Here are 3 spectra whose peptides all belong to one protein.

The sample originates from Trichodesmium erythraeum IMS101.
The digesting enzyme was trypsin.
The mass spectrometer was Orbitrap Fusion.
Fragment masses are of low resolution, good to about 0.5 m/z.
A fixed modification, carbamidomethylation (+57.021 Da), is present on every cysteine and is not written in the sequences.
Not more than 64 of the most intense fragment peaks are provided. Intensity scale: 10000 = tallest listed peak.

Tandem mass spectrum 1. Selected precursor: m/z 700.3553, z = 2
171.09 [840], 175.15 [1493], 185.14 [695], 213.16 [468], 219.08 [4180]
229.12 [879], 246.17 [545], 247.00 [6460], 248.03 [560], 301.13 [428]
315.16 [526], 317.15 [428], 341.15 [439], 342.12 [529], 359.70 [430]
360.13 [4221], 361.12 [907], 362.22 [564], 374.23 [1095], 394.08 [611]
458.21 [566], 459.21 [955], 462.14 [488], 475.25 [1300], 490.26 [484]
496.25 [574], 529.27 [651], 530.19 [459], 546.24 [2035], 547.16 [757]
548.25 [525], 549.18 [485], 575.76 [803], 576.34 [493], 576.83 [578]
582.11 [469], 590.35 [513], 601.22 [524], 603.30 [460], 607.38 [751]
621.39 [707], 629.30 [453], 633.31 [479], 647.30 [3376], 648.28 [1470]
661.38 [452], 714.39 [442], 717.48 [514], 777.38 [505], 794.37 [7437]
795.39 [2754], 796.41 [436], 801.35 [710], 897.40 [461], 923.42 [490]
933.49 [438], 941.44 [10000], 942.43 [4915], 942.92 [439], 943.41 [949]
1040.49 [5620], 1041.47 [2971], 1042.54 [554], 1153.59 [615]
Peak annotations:
175.15	y(1) +R
246.17	y(2) +A
317.15	y(3) +A
374.23	y(4) +G
475.25	y(5) +T
546.24	y(6) +A
647.30	y(7) +T
794.37	y(8) +F
941.44	y(9) +F
1040.49	y(10) +V
1153.59	y(11) +I
247.00	b(2) +DM
360.13	b(3) +I
459.21	b(4) +V
458.21	y(5)-NH3
529.27	y(6)-NH3
629.30	y(7)-H2O
777.38	y(8)-NH3
923.42	y(9)-H2O
342.12	b(3)-H2O
219.08	a(2)
897.40	a(8)
229.12	y(2)-NH3 or b(2)-H2O
361.12	b(3) isotope
547.16	y(6) isotope
648.28	y(7) isotope
795.39	y(8) isotope
942.43	y(9) isotope
1041.47	y(10) isotope
Proposed peptides:
1. DMIVFFTATGAAR - 0.99

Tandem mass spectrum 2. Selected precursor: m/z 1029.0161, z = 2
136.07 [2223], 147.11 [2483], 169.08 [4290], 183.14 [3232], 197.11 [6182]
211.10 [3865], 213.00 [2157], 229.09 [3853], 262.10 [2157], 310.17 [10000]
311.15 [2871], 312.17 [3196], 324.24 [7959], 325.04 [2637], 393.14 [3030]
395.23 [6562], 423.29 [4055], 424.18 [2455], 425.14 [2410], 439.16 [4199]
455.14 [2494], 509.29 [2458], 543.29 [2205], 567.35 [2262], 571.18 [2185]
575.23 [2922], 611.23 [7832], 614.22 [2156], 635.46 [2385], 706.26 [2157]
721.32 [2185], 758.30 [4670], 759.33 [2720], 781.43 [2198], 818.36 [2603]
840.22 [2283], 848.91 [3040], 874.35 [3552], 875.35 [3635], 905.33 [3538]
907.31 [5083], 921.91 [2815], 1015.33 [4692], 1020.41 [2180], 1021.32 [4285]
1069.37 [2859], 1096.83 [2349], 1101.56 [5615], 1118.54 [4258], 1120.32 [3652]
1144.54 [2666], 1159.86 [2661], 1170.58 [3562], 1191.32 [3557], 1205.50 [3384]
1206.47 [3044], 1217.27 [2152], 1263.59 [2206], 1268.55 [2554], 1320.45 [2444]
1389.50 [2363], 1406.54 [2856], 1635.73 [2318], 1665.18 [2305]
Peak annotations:
147.11	y(1) +K
425.14	y(3) +DY
611.23	y(5) +GE
758.30	y(6) +F
905.33	y(7) +F
1020.41	y(8) +D
575.23	y(9) 2+ +K
1205.50	y(10) +G
1406.54	y(12) +SN
818.36	y(14) 2+ +LD
197.11	b(2) +VP
423.29	b(4) +IL
1389.50	y(12)-NH3
921.91	y(16)-H2O 2+
169.08	a(2)
395.23	a(4)
310.17	y(2) or b(3)
874.35	y(15) 2+ or b(16) 2+
136.07	imm(Y)
759.33	y(6) isotope
1206.47	y(10) isotope
Proposed peptides:
1. VPILLDSNGKDFFGEDYK - 0.99

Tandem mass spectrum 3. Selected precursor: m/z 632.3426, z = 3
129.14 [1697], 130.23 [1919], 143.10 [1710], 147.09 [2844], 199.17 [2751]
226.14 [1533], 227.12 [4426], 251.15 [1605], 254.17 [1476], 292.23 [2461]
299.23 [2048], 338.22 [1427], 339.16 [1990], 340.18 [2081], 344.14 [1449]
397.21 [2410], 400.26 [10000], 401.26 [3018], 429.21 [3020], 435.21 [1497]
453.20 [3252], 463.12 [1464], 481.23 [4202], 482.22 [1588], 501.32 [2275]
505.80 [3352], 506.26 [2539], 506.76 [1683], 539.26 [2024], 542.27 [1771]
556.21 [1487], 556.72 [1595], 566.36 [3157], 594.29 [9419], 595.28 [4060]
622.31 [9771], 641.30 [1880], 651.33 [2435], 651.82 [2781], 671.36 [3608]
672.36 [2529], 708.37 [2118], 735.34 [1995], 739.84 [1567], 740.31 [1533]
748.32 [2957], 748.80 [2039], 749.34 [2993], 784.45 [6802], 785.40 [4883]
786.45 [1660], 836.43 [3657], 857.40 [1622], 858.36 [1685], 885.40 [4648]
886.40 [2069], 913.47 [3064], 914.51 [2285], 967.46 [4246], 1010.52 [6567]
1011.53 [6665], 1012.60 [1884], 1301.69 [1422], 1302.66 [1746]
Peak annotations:
147.09	y(1) +K
400.26	y(4) +PGV
501.32	y(5) +T
251.15	y(5) 2+
671.36	y(7) +GL
784.45	y(8) +L
913.47	y(9) +E
1010.52	y(10) +P
505.80	y(10) 2+
1301.69	y(13) +PGH
651.82	y(13) 2+
708.37	y(14) 2+ +L
143.10	b(2) +AA
344.14	b(4) +NS
481.23	b(5) +H
594.29	b(6) +L
885.40	b(9) +PGH
556.72	b(11) 2+ +PE
641.30	b(13) 2+ +LG
748.80	b(15) 2+ +LT
463.12	b(5)-H2O
453.20	a(5)
129.14	y(1)-H2O or b(3) 2+
739.84	b(15)-NH3 2+ or b(15)-H2O 2+
401.26	y(4) isotope
482.22	b(5) isotope
595.28	b(6) isotope
886.40	b(9) isotope
914.51	y(9) isotope
Proposed peptides:
1. AANSHLPGHPELGLTPGVK - 0.99

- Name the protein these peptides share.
  Transketolase-like (Tery_0721, Q118C1).

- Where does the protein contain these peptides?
  DMIVFFTATGAAR (44-56), AANSHLPGHPELGLTPGVK (121-139), VPILLDSNGKDFFGEDYK (488-505).

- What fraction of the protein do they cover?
  50 of 636 amino acid residues (8%).